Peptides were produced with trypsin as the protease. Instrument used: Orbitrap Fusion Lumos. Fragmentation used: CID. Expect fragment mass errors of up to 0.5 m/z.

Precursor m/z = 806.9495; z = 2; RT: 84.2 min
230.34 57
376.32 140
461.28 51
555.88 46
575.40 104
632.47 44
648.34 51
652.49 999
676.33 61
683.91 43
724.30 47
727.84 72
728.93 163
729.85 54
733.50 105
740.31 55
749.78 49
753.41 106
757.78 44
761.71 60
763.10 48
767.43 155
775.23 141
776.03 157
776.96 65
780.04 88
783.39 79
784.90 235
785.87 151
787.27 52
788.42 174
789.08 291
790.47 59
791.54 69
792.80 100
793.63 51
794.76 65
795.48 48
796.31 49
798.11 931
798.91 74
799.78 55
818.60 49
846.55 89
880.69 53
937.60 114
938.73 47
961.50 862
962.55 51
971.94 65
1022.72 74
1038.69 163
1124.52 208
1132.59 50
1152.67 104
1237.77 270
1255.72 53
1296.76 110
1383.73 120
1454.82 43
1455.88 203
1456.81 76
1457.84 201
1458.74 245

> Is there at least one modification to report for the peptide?
Yes - a TMT 6/10/11-plex tag on the N-terminus and a TMT 6/10/11-plex tag on K11.

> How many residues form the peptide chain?
A total of 11 residues.

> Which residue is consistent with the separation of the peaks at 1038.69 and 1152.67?
The match is asparagine (N): gap 113.98, residue mass 114.04.

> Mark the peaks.
| m/z | ion |
|---|---|
| 376.32 | y1 |
| 652.49 | y3 |
| 767.43 | y4 |
| 880.69 | y5 |
| 937.60 | y6 |
| 1038.69 | y7 |
| 1152.67 | y8 |
| 1296.76 | y10 |
| 461.28 | b3 |
| 575.40 | b4 |
| 676.33 | b5 |
| 733.50 | b6 |
| 846.55 | b7 |
| 961.50 | b8 |
| 1124.52 | b9 |
| 1237.77 | b10 |
| 818.60 | a7 |
| 798.11 | prec-H2O++ |
| 938.73 | y6 13C |
| 962.55 | b8 13C |

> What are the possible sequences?
[TMT6plex]-SGSNTGLDYIK[TMT6plex]
Probability correct: 99%

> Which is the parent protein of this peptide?
Histamine H1 receptor (HRH1, P35367), residues 378 to 388.

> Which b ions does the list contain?
b3, b4, b5, b6, b7, b8, b9 and b10.